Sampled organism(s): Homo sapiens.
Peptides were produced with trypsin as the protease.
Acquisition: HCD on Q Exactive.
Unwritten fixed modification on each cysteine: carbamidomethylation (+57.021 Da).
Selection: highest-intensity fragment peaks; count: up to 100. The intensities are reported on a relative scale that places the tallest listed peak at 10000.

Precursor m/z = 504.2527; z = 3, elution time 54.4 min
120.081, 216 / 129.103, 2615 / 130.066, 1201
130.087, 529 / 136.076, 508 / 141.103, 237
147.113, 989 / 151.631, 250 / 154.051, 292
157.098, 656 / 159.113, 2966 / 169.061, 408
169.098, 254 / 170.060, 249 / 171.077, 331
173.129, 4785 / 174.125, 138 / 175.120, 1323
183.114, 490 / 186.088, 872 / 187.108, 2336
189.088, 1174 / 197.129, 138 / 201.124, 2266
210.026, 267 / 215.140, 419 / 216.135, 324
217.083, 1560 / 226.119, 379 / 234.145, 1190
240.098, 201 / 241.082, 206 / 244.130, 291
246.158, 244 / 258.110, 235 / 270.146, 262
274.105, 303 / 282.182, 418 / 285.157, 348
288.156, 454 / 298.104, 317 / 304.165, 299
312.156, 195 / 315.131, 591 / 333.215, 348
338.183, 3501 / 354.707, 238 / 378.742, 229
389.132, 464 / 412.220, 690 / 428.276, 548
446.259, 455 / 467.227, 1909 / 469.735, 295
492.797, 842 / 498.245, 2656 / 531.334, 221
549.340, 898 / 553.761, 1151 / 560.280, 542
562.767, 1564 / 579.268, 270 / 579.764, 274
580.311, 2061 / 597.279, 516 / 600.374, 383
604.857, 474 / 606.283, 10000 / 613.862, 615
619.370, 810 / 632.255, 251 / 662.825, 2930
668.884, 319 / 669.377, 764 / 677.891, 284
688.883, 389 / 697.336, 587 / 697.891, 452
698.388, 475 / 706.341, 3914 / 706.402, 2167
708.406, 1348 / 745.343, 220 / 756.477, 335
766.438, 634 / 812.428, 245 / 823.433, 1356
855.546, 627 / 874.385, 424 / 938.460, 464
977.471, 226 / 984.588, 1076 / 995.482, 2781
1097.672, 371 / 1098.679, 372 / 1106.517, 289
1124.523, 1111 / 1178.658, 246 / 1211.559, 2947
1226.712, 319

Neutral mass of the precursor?
With 1.00728 as the proton mass, (m/z − 1.00728) × 3 = 1509.736 Da.

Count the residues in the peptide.
Number of residues: 13.

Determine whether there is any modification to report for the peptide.
None.

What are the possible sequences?
VSISEGDDKIEYR - 99%

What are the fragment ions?
ion	m/z
Imm-Y	136.08
a2+	159.11
b2-H2O+	169.10
internal-SI-CO	173.13
y1+	175.12
internal-SI-H2O	183.11
b2+	187.11
internal-SE-CO	189.09
internal-SI	201.12
internal-DK-CO	216.14
internal-SE	217.08
internal-DK	244.13
internal-SIS-H2O	270.15
internal-SEG	274.11
b3-H2O+	282.18
internal-SIS	288.16
y2+	338.18
y5++	354.71
internal-SEGD	389.13
y6++	412.22
y3+	467.23
y7++	469.74
y8++	498.25
y9-H2O++	553.76
y9++	562.77
y4+	580.31
y10-H2O++	597.28
y10++	606.28
y11++	662.83
y12-H2O++	697.34
y12++	706.34
y5+	708.41
y6+	823.43
y7+	938.46
y8-H2O+	977.47
y8+	995.48
y9-H2O+	1106.52
y9+	1124.52
y10+	1211.56